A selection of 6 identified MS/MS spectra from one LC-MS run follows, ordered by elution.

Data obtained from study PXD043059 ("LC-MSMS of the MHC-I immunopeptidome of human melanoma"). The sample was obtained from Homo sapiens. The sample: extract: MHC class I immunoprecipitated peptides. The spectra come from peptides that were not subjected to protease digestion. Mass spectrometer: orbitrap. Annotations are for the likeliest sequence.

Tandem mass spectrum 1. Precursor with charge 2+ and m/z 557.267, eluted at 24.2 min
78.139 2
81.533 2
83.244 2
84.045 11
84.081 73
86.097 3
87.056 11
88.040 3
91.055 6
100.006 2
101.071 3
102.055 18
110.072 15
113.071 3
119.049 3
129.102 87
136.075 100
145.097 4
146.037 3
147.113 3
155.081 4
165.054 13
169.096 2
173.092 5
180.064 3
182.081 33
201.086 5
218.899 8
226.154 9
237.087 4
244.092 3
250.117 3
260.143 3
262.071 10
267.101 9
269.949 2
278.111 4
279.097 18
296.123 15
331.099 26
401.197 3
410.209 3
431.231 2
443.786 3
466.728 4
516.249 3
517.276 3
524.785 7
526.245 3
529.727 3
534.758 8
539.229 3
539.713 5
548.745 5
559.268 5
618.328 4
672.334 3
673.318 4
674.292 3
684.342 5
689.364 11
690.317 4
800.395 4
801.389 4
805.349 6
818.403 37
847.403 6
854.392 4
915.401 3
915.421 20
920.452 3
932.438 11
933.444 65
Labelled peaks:
| m/z | ion |
|---|---|
| 182.081 | y1 +Y |
| 296.123 | y2 +N |
| 854.392 | y7 |
| 260.143 | b2 +KM |
| 517.276 | b4 +KE |
| 618.328 | b5 +T |
| 689.364 | b6 +A |
| 818.403 | b7 +E |
| 932.438 | b8 +N |
| 466.728 | b8++ |
| 278.111 | y2-H2O |
| 279.097 | y2-NH3 |
| 672.334 | b6-NH3 |
| 800.395 | b7-H2O |
| 801.389 | b7-NH3 |
| 401.197 | b7-NH3++ |
| 915.421 | b8-NH3 |
| 548.745 | precursor-NH3++ |
| 84.045 | immonium E-H2O |
| 84.081 | immonium K-NH3 |
| 87.056 | immonium N |
| 102.055 | immonium E |
| 136.075 | immonium Y |
Peptide: KMKETAENY
Conf.: 99%

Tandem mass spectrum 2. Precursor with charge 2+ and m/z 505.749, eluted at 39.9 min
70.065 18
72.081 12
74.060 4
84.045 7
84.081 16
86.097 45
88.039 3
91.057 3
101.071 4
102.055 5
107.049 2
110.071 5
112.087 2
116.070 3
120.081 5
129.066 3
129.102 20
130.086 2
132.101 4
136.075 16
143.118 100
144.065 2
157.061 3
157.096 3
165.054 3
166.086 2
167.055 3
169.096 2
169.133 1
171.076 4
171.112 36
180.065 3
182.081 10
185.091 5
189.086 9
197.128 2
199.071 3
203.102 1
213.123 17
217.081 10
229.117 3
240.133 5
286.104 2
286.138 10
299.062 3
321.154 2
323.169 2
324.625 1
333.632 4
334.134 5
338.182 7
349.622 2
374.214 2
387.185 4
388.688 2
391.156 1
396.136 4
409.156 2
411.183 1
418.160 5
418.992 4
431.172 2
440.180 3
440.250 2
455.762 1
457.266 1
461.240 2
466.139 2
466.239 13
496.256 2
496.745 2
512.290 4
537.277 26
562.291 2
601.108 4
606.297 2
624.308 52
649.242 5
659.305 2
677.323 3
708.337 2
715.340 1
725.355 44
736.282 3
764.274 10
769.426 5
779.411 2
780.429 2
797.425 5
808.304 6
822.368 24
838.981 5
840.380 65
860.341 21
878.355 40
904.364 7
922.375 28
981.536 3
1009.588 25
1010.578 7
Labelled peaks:
| m/z | ion |
|---|---|
| 182.081 | y1 +Y |
| 338.182 | y2 +R |
| 466.239 | y3 +Q |
| 537.277 | y4 +A |
| 624.308 | y5 +S |
| 725.355 | y6 +T |
| 840.380 | y7 +D |
| 171.112 | b2 +GL |
| 286.138 | b3 +D |
| 387.185 | b4 +T |
| 321.154 | y2-NH3 |
| 606.297 | y5-H2O |
| 822.368 | y7-H2O |
| 143.118 | a2 |
| 496.745 | precursor-H2O++ |
| 171.076 | TS-H2O internal |
| 189.086 | TS internal |
| 199.071 | DT-H2O internal |
| 217.081 | DT internal |
| 229.117 | LD internal |
| 74.060 | immonium T |
| 84.045 | immonium Q-NH3 |
| 86.097 | immonium L/I |
| 88.039 | immonium D |
| 101.071 | immonium Q |
| 112.087 | immonium R-NH3 |
| 136.075 | immonium Y |
Peptide: GLDTSAQRY
Conf.: 99%

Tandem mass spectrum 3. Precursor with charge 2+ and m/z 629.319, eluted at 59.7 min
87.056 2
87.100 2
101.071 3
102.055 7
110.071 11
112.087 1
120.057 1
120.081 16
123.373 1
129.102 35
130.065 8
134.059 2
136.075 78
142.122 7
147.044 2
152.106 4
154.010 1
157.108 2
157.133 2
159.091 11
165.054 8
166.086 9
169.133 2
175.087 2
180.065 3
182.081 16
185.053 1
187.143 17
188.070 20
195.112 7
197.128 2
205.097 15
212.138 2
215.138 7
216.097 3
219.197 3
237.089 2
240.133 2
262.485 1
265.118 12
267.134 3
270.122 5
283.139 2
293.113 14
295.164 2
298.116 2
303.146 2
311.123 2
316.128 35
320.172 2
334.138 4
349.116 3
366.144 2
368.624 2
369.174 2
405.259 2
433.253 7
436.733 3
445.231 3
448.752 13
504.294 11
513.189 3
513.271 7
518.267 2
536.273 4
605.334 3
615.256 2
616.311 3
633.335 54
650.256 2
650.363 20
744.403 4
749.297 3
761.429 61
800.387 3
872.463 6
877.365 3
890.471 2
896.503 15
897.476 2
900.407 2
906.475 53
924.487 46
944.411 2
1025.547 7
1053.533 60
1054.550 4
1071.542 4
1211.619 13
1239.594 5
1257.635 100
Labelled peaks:
| m/z | ion |
|---|---|
| 205.097 | y1 +W |
| 334.138 | y2 +E |
| 320.172 | b2 +RY |
| 433.253 | b3 +L |
| 504.294 | b4 +A |
| 633.335 | b5 +E |
| 761.429 | b6 +K |
| 924.487 | b7 +Y |
| 1053.533 | b8 +E |
| 316.128 | y2-H2O |
| 303.146 | b2-NH3 |
| 616.311 | b5-NH3 |
| 744.403 | b6-NH3 |
| 906.475 | b7-H2O |
| 518.267 | b8-H2O++ |
| 405.259 | a3 |
| 265.118 | YE-CO internal |
| 293.113 | YE internal |
| 102.055 | immonium E |
| 112.087 | immonium R-NH3 |
| 136.075 | immonium Y |
| 159.091 | immonium W |
Peptide: RYLAEKYEW
Conf.: 99%

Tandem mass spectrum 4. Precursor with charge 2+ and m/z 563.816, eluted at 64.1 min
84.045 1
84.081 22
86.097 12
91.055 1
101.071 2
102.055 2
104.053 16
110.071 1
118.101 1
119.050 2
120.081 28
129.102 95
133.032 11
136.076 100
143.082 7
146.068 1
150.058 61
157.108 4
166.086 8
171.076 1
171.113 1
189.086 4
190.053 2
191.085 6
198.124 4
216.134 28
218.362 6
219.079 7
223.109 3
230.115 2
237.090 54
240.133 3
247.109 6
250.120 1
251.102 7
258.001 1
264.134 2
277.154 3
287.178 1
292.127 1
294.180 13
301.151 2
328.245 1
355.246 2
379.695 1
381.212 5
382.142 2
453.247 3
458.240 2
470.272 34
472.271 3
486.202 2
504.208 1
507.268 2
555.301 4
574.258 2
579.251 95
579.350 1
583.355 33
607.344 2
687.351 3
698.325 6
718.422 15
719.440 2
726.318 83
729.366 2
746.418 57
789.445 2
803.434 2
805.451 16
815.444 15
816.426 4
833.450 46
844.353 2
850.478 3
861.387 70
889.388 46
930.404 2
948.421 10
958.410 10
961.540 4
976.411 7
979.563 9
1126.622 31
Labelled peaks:
| m/z | ion |
|---|---|
| 166.086 | y1 +F |
| 294.180 | y2 +K |
| 381.212 | y3 +S |
| 355.246 | b3 +RVV |
| 470.272 | b4 +D |
| 583.355 | b5 +I |
| 746.418 | b6 +Y |
| 833.450 | b7 +S |
| 961.540 | b8 +K |
| 277.154 | y2-NH3 |
| 453.247 | b4-NH3 |
| 815.444 | b7-H2O |
| 816.426 | b7-NH3 |
| 472.271 | b8-H2O++ |
| 718.422 | a6 |
| 805.451 | a7 |
| 555.301 | precursor-NH3++ |
| 1126.622 | precursor |
| 84.081 | immonium K-NH3 |
| 86.097 | immonium L/I |
| 120.081 | immonium F |
| 136.076 | immonium Y |
Peptide: RVVDIYSKF
Conf.: 99%
Likely interfering peptide: RYGSDFYSM, 2+, precursor 563.24. Ions: y1 150.058, y2 237.090, b5 579.251, b6 726.318, b7 889.388, b8 976.411

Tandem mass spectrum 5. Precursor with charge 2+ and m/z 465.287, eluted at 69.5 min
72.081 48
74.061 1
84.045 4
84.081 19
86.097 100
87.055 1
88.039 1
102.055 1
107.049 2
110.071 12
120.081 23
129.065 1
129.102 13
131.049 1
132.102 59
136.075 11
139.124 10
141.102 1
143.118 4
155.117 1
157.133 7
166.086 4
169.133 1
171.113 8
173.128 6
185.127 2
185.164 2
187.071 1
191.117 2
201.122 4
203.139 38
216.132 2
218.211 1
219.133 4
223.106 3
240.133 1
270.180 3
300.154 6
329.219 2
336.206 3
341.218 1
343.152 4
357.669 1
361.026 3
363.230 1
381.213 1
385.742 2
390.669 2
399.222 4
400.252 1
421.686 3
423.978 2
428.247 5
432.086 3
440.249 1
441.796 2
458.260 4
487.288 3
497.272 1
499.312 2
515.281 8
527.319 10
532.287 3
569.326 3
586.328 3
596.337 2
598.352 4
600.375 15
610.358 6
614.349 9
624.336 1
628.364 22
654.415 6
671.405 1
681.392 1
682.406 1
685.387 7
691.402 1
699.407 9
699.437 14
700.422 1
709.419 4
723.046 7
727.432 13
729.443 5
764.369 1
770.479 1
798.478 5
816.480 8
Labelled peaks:
| m/z | ion |
|---|---|
| 132.102 | y1 +L |
| 203.139 | y2 +A |
| 729.443 | y7 |
| 816.480 | y8 +S |
| 201.122 | b2 +LS |
| 329.219 | b3 +K |
| 458.260 | b4 +E |
| 515.281 | b5 +G |
| 628.364 | b6 +I |
| 727.432 | b7 +V |
| 185.127 | y2-H2O |
| 440.249 | b4-H2O |
| 497.272 | b5-H2O |
| 610.358 | b6-H2O |
| 709.419 | b7-H2O |
| 173.128 | a2 |
| 487.288 | a5 |
| 699.437 | a7 |
| 143.118 | GI-CO internal |
| 171.113 | GI internal |
| 187.071 | EG internal |
| 216.132 | SK internal |
| 270.180 | GIV internal |
| 300.154 | EGI internal |
| 341.218 | GIVA internal |
| 399.222 | EGIV internal |
| 428.247 | KEGI internal |
| 72.081 | immonium V |
| 84.045 | immonium E-H2O |
| 84.081 | immonium K-NH3 |
| 86.097 | immonium L/I |
| 102.055 | immonium E |
Peptide: LSKEGIVAL
Conf.: 98%

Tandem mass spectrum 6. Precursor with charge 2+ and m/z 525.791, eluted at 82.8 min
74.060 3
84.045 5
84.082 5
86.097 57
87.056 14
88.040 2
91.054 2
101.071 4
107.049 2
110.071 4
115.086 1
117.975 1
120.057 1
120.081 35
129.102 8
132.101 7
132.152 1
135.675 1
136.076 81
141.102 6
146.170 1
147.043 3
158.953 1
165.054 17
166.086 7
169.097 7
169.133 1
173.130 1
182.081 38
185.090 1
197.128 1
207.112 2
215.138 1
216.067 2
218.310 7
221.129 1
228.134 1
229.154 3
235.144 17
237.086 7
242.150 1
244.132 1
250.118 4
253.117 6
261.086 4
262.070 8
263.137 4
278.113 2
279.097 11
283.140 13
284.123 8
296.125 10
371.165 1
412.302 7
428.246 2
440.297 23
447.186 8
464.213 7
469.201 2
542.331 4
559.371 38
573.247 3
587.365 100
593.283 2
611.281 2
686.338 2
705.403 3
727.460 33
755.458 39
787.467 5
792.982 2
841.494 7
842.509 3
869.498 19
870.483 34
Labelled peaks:
| m/z | ion |
|---|---|
| 182.081 | y1 +Y |
| 296.125 | y2 +N |
| 464.213 | y4 +PA |
| 611.281 | y5 +F |
| 440.297 | b4 |
| 587.365 | b5 +F |
| 755.458 | b7 +PA |
| 869.498 | b8 +N |
| 278.113 | y2-H2O |
| 279.097 | y2-NH3 |
| 447.186 | y4-NH3 |
| 412.302 | a4 |
| 559.371 | a5 |
| 727.460 | a7 |
| 141.102 | PA-CO internal |
| 169.097 | PA internal |
| 283.140 | PAN internal |
| 86.097 | immonium L/I |
| 87.056 | immonium N |
| 120.081 | immonium F |
| 136.076 | immonium Y |
Peptide: RLGIFPANY
Conf.: 98%